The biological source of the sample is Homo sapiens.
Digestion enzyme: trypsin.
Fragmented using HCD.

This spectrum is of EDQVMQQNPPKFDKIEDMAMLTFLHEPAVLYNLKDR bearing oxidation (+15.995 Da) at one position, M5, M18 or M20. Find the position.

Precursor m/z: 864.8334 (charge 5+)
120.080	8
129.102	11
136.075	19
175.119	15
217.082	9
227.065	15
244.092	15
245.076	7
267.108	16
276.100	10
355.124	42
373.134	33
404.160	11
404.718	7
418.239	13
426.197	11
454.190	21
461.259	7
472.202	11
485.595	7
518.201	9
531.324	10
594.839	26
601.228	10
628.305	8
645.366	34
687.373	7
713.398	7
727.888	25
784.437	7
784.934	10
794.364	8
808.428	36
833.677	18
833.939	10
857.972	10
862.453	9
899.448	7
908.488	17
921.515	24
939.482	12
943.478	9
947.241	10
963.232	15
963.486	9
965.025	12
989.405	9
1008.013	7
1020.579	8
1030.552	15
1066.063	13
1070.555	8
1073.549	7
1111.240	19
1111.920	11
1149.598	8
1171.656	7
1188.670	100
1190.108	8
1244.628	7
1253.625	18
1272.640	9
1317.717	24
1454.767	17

It is M5, and not M18, that fits b8 at 989.405, y28^3 at 1111.240 and y21^2 at 1253.625. M5, not M20, is consistent with y17^2 at 1030.552, y28^3 at 1111.240 and y21^2 at 1253.625. Assigned site M5: EDQVM[Oxidation]QQNPPKFDKIEDMAMLTFLHEPAVLYNLKDR.

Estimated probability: 0.98
Ion assignments: 120.080 is immonium F, 136.075 is immonium Y, 175.119 is y1, 217.082 is a2, 227.065 is b2-H2O, 244.092 is internal DQ, 245.076 is b2, 267.108 is internal HE, 276.100 is internal M[Oxidation]Q, 355.124 is b3-H2O, 373.134 is b3, 404.160 is internal M[Oxidation]QQ, 404.718 is y6^2, 418.239 is y3, 454.190 is b4-H2O, 461.259 is y7^2, 472.202 is b4, 485.595 is y12^3, 518.201 is internal M[Oxidation]QQN, 531.324 is y4, 594.839 is y10^2, 601.228 is b5-H2O, 645.366 is y5, 687.373 is y17^3, 713.398 is internal PPKFDK, 727.888 is y12^2, 784.437 is y13^2, 784.934 is y13^2 M+1, 808.428 is y6, 857.972 is y14^2, 908.488 is y15^2, 921.515 is y7, 965.025 is y16^2, 989.405 is b8, 1020.579 is y8, 1030.552 is y17^2, 1066.063 is y18^2, 1111.240 is y28^3, 1188.670 is y10, 1244.628 is y21-H2O^2, 1253.625 is y21^2, 1317.717 is y11, 1454.767 is y12